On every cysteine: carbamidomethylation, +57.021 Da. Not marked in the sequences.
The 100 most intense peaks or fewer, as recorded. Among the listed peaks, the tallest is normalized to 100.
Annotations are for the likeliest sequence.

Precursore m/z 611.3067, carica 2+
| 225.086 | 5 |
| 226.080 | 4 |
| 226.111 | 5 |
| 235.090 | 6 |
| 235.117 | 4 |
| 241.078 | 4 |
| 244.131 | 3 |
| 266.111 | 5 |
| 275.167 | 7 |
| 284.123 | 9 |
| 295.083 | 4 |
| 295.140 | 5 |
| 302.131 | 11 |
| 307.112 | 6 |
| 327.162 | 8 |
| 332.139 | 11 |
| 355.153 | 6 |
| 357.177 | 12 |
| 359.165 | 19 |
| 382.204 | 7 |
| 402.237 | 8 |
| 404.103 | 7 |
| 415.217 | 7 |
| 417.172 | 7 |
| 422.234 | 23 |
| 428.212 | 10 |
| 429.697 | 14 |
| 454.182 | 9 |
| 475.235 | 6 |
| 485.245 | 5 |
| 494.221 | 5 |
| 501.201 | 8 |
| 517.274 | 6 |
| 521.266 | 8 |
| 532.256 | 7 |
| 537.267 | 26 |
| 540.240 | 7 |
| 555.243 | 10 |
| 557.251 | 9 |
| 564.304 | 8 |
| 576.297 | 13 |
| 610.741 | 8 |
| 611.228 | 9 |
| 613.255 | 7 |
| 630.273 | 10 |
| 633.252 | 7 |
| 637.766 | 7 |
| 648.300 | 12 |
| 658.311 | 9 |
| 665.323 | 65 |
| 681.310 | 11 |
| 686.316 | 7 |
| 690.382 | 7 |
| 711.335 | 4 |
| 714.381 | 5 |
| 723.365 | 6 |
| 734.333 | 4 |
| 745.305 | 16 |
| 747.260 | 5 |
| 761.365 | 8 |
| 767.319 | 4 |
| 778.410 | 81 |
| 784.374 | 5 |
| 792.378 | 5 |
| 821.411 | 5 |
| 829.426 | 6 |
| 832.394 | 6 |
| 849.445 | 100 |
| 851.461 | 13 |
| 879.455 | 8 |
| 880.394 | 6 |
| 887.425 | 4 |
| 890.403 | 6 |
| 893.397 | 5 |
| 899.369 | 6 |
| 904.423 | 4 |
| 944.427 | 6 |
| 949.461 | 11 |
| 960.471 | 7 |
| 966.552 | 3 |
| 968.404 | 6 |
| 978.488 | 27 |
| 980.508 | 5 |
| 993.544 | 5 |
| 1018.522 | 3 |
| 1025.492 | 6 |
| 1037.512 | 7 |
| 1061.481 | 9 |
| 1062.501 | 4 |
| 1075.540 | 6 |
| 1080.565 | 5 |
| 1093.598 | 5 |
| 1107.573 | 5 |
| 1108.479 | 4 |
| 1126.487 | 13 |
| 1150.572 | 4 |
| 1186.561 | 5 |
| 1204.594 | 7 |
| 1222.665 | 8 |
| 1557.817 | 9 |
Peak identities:
* 244.131 = b3
* 275.167 = y2
* 284.123 = int(ATE-H2O)
* 302.131 = int(ATE)
* 357.177 = int(LQD)
* 415.217 = int(TEAL)
* 422.234 = y3
* 428.212 = int(ALQD)
* 537.267 = y4
* 648.300 = y5-NH3
* 665.323 = y5
* 778.410 = y6
* 849.445 = y7
* 960.471 = y8-H2O
* 978.488 = y8
* 1062.501 = y9-NH3
* 1150.572 = y10
Likeliest peptide: AATEALQDFQK (0.99)
PTMs: none
Elemental formula: C53H84N14O19
Explained intensity: 41%
Backbone bonds with an ion: 8 of 10
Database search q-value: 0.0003
Taxon: Mus musculus
Measured neutral mass: 1220.599 Da

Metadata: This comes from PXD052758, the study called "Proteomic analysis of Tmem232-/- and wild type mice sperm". The sample originates from Mus musculus. Experimental condition: material: sperm from caudal epididymis; time: 8 weeks old; multiplexed genotypes: Tmem232 knockout and wild type. Cleavage enzyme: trypsin. The instrument in this experiment was timsTOF Pro. Where isotope peaks gave a fragment's charge, it was converted to its singly charged m/z.